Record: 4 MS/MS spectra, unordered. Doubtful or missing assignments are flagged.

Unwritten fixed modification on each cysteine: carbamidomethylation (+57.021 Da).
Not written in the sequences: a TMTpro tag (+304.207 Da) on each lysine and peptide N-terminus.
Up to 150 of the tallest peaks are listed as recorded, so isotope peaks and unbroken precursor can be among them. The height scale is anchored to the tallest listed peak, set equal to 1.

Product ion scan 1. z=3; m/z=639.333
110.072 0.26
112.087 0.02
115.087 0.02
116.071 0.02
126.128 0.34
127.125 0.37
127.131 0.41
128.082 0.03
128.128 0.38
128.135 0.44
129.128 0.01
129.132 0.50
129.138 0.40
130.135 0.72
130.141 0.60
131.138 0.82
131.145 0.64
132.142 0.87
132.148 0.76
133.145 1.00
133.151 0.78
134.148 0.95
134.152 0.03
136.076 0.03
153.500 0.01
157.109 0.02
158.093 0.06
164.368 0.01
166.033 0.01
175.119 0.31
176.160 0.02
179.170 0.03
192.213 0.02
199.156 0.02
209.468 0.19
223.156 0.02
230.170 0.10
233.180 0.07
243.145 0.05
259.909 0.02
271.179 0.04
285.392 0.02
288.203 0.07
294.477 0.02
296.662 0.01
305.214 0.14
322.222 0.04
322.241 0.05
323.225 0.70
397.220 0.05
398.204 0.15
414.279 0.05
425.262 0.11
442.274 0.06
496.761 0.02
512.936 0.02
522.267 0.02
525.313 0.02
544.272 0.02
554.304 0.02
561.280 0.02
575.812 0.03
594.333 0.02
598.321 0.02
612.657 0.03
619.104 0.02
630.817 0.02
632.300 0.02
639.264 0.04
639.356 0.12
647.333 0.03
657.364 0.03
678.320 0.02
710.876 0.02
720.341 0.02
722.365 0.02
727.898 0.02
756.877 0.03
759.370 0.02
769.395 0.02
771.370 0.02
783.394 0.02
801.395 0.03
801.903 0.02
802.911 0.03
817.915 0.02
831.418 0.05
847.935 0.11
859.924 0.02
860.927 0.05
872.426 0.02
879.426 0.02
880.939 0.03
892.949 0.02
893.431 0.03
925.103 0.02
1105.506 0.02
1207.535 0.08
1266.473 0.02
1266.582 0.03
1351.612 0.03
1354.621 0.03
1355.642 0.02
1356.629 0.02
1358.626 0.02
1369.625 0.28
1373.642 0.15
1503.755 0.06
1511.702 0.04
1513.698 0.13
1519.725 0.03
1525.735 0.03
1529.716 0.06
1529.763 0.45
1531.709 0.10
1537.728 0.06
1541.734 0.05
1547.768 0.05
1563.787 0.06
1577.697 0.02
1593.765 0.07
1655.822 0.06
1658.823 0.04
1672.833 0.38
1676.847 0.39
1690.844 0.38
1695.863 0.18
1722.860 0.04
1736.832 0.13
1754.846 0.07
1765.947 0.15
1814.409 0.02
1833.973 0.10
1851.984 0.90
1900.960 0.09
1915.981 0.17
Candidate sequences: no confident match
Observed mass: 1914.977 Da

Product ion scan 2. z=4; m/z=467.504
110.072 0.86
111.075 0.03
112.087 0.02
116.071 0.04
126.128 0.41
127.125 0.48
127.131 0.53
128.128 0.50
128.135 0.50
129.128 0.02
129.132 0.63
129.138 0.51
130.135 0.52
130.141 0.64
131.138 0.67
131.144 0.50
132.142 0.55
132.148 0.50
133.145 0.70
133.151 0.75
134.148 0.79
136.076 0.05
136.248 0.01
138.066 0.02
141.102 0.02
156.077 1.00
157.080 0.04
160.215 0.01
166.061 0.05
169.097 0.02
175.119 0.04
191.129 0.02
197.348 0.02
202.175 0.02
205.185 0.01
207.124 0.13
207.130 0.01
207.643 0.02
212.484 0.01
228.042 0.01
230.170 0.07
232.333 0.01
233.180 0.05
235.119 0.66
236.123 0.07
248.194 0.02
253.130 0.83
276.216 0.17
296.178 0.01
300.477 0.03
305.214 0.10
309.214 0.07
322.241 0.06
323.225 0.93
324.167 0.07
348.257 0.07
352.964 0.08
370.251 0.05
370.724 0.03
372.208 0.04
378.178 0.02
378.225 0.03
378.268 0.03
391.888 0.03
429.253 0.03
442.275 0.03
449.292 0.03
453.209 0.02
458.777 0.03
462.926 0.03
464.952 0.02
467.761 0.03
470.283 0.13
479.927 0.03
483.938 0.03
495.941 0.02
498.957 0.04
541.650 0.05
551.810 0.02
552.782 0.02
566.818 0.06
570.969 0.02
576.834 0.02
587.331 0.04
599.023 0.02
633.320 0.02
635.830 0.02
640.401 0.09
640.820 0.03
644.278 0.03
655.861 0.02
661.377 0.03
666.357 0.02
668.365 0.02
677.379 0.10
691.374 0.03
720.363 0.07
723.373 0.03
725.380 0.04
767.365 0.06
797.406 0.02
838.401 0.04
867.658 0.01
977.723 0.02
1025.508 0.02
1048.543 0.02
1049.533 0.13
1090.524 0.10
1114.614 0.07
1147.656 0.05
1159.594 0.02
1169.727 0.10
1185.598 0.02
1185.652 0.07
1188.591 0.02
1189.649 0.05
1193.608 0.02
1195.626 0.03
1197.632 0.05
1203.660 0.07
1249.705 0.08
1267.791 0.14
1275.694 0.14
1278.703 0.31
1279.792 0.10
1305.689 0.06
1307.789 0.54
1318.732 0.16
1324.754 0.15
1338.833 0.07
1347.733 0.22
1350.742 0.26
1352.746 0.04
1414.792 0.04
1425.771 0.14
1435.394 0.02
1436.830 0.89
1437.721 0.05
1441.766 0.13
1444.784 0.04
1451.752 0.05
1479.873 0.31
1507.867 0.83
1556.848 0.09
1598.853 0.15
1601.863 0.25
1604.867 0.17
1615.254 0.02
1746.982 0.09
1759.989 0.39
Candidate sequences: not identified
Observed mass: 1865.987 Da

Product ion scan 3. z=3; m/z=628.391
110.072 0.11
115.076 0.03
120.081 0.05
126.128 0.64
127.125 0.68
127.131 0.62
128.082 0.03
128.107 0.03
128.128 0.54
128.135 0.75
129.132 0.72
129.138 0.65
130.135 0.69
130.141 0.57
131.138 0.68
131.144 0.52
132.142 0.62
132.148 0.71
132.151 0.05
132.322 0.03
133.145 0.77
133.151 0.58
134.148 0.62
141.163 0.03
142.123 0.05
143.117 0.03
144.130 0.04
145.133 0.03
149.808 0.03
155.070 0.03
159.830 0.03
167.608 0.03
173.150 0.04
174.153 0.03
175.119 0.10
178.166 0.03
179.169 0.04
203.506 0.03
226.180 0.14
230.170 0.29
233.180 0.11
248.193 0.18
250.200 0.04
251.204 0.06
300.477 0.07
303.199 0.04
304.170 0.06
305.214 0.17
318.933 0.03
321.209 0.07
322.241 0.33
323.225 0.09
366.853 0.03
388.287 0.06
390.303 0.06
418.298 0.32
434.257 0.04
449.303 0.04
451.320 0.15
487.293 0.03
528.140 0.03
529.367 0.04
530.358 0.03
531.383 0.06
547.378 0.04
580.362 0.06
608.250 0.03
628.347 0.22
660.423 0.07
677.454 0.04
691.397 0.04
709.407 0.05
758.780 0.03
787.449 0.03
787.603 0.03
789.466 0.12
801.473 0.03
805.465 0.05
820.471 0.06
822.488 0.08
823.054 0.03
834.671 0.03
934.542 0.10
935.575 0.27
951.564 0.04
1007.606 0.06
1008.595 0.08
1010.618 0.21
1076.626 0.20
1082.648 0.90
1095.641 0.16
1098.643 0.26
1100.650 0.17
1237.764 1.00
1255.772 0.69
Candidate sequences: no reliable match
Observed mass: 1882.151 Da

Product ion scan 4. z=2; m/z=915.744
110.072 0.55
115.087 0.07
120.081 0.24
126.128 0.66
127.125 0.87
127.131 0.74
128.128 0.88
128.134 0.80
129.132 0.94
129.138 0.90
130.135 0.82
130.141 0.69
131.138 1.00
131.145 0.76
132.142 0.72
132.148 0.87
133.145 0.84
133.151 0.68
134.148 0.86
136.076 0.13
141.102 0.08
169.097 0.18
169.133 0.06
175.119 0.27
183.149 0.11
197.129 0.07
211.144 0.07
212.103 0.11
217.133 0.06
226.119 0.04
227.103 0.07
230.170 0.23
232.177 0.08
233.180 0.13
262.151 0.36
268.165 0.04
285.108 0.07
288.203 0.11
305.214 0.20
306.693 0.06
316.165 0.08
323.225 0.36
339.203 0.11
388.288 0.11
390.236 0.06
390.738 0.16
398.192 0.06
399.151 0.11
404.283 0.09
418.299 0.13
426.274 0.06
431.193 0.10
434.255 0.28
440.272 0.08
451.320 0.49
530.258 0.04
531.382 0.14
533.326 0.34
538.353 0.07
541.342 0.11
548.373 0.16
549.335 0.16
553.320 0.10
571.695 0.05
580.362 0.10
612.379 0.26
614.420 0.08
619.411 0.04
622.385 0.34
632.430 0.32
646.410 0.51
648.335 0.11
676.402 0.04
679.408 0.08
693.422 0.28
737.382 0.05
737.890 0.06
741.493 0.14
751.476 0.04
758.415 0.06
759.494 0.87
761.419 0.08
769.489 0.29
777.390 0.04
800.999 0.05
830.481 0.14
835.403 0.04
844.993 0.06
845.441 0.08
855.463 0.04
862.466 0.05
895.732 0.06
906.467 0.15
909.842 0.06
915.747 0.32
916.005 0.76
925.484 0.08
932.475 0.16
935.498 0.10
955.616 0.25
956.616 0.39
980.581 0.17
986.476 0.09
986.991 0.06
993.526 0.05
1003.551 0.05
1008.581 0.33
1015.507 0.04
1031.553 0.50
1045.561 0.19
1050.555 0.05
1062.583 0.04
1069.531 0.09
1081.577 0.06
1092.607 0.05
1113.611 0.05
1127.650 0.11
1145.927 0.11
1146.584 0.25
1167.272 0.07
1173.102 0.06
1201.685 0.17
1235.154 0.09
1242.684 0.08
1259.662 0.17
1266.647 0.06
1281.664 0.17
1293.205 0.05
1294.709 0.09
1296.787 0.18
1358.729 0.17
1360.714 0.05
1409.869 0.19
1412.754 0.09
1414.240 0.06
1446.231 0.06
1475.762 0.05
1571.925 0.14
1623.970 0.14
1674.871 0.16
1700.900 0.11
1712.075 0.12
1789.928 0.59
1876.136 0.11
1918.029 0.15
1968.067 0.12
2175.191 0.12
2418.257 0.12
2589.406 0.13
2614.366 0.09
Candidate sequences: unidentified
Observed mass: 1829.473 Da

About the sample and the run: Biological source: Python bivittatus. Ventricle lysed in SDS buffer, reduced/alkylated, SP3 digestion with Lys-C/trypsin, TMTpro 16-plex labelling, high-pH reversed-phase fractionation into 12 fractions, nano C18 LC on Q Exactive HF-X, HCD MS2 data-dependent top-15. Proteins were proteolysed with trypsin. Analysis was carried out on Q Exactive HF-X. The peak lists were processed by MaxQuant, which moves fragments of known charge to their 1+ m/z.